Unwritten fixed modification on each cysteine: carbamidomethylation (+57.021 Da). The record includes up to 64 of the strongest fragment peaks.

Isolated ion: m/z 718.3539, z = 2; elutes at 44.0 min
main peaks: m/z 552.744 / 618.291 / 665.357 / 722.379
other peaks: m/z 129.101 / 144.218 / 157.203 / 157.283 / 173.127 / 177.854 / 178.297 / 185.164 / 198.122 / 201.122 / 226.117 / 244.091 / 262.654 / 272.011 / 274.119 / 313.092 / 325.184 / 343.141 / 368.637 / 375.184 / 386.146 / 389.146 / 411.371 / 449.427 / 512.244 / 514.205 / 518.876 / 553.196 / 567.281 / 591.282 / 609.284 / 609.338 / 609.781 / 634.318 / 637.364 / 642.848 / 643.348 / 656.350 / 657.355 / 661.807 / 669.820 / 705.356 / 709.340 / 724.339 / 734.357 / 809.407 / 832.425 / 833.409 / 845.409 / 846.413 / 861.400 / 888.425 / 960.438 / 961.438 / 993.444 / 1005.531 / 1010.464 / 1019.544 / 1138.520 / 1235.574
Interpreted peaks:
173.13: a2
198.12: int. PQ-CO
201.12: b2
226.12: int. PQ
244.09: int. NE
375.18: y3
386.15: int. PQC
512.24: y4
514.21: int. PQCQ
591.28: int. PLHNE
609.28: y10-H2O^2
609.78: y10-NH3^2
618.29: y10^2
661.81: y11^2
705.36: y6-NH3
709.34: p-H2O^2
722.38: y6
724.34: int. PQCQPL
832.43: y7-H2O
833.41: y7-NH3
993.44: y8-NH3
1010.46: y8
1138.52: y9
1235.57: y10
Candidate: LSPQCQPLHNEL - 0.99
Modified residues: only the fixed ones | Chemical formula: C61H98N18O20S | Bond coverage: 7 of 11 | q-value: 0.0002 | Neutral mass: 1434.693 Da

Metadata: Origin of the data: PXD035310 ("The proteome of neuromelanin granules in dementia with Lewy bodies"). In terms of species, the sample is from Homo sapiens. The protease used was trypsin. The instrument in this experiment was Orbitrap Fusion Lumos; ions were fragmented by HCD.